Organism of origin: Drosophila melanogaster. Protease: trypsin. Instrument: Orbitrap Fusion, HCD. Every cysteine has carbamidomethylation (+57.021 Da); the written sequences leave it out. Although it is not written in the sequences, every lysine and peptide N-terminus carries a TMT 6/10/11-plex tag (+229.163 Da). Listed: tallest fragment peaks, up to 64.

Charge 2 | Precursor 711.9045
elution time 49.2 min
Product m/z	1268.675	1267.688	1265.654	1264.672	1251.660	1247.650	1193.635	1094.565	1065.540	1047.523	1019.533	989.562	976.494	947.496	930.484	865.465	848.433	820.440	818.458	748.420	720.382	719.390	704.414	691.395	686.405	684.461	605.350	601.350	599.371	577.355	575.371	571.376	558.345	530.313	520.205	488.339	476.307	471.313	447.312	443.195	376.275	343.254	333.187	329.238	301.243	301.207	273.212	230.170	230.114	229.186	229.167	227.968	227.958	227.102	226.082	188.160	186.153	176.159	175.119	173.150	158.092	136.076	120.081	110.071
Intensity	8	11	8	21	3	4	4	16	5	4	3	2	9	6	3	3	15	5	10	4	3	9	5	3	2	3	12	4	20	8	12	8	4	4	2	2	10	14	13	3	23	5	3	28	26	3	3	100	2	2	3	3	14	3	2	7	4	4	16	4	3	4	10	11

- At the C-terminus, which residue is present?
  Lysine, symbol K.

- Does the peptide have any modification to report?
  Modifications to report: none.

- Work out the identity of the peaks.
  376.275 -> y1 +K | 447.312 -> y2 +A | 575.371 -> y3 +Q | 704.414 -> y4 +E | 818.458 -> y5 +N | 947.496 -> y6 +E | 1094.565 -> y7 +F | 329.238 -> b1 +V | 476.307 -> b2 +F | 605.350 -> b3 +E | 719.390 -> b4 +N | 848.433 -> b5 +E | 976.494 -> b6 +Q | 1047.523 -> b7 +A | 558.345 -> y3-NH3 | 686.405 -> y4-H2O | 301.243 -> a1 | 577.355 -> a3 | 691.395 -> a4 | 820.440 -> a5 | 1019.533 -> a7 | 520.205 -> internal FENE | 120.081 -> F immonium | 230.170 -> intact tag

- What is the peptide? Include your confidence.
  VFENEQAK
Match confidence: very high, 99%
Other possibilities: n/a

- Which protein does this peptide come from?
  Titin (sls, Q9I7U4), residues 4405 to 4412; it is shared, with other genes numbering 1.